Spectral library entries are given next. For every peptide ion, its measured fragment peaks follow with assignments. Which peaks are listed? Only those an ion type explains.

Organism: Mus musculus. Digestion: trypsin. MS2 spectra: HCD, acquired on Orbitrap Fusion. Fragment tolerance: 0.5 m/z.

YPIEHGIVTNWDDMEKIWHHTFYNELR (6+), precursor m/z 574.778
mz:136.1; relInt:100; ion:Y immonium
mz:159.1; relInt:86; ion:W immonium
mz:175.2; relInt:19; ion:y1
mz:261.1; relInt:9; ion:b2
mz:288.2; relInt:39; ion:y2
mz:349.4; relInt:9; ion:b6(2+)
mz:417.3; relInt:19; ion:y3
mz:455.4; relInt:12; ion:b8(2+)
mz:531.4; relInt:34; ion:y4
mz:532.4; relInt:16; ion:y4+i
mz:540.4; relInt:19; ion:y8(2+)
mz:591.8; relInt:9; ion:y13(3+)
mz:673.8; relInt:16; ion:y15(3+)
mz:694.4; relInt:19; ion:y5
mz:697.4; relInt:15; ion:b6
mz:702.2; relInt:13; ion:y10(2+)
mz:712.3; relInt:40; ion:y16(3+)
mz:758.6; relInt:16; ion:y11(2+)
mz:810.4; relInt:21; ion:b7
mz:811.5; relInt:11; ion:b7+i
mz:822.7; relInt:17; ion:y12(2+)
mz:841.4; relInt:19; ion:y6
mz:887.2; relInt:11; ion:y13(2+)
mz:909.5; relInt:11; ion:b8
mz:910.5; relInt:8; ion:b8+i
mz:942.5; relInt:25; ion:y7
mz:992.6; relInt:7; ion:b9-H2O
mz:1062.5; relInt:6; ion:y8-NH3
mz:1079.5; relInt:13; ion:y8
mz:1080.5; relInt:9; ion:y8+i
mz:1124.7; relInt:2; ion:b10
mz:1216.5; relInt:3; ion:y9
mz:1217.7; relInt:3; ion:y18(2+)
Certainty: confident, 99%

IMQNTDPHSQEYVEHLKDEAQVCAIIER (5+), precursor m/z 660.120
mz:136.1; relInt:21; ion:Y immonium
mz:175.1; relInt:20; ion:y1
mz:217.2; relInt:66; ion:a2
mz:245.1; relInt:18; ion:b2
mz:304.2; relInt:7; ion:y2
mz:373.2; relInt:10; ion:b3
mz:417.2; relInt:40; ion:y3
mz:459.2; relInt:12; ion:a4
mz:530.3; relInt:24; ion:y4
mz:601.3; relInt:49; ion:y5
mz:602.4; relInt:18; ion:y5+i
mz:703.4; relInt:20; ion:b6
mz:704.4; relInt:100; ion:y6
mz:705.4; relInt:43; ion:y6+i
mz:803.5; relInt:47; ion:y7
mz:813.2; relInt:25; ion:y14(2+)
mz:865.7; relInt:38; ion:y22(3+)
mz:927.3; relInt:13; ion:y16(2+)
mz:937.7; relInt:10; ion:y24(3+)
mz:1008.7; relInt:9; ion:y17(2+)
mz:1073.3; relInt:7; ion:y18(2+)
mz:1183.6; relInt:5; ion:b20(2+)
mz:1246.6; relInt:6; ion:y11
Certainty: confident, 99%

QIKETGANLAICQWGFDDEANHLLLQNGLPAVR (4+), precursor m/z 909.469
mz:159.1; relInt:14; ion:W immonium
mz:175.1; relInt:6; ion:y1
mz:242.1; relInt:5; ion:b2
mz:345.2; relInt:5; ion:y3
mz:421.9; relInt:18; ion:b8(2+)
mz:442.3; relInt:22; ion:y4
mz:478.3; relInt:17; ion:b9(2+)
mz:514.0; relInt:29; ion:b10(2+)
mz:570.5; relInt:7; ion:b11(2+)
mz:612.5; relInt:11; ion:y6
mz:726.5; relInt:12; ion:y7
mz:727.5; relInt:7; ion:y7+i
mz:779.2; relInt:6; ion:b14(2+)
mz:842.5; relInt:12; ion:b8
mz:843.5; relInt:6; ion:b8+i
mz:854.5; relInt:15; ion:y8
mz:880.7; relInt:11; ion:y16(2+)
mz:967.6; relInt:15; ion:y9
mz:1026.6; relInt:14; ion:b10
mz:1040.3; relInt:100; ion:y19(2+)
mz:1080.6; relInt:14; ion:y10
mz:1133.4; relInt:55; ion:y20(2+)
mz:1197.3; relInt:12; ion:y21(2+)
mz:1248.9; relInt:39; ion:y22(2+)
mz:1305.4; relInt:22; ion:y23(2+)
mz:1330.9; relInt:5; ion:y12
mz:1332.0; relInt:5; ion:y12+i
Certainty: confident, 99%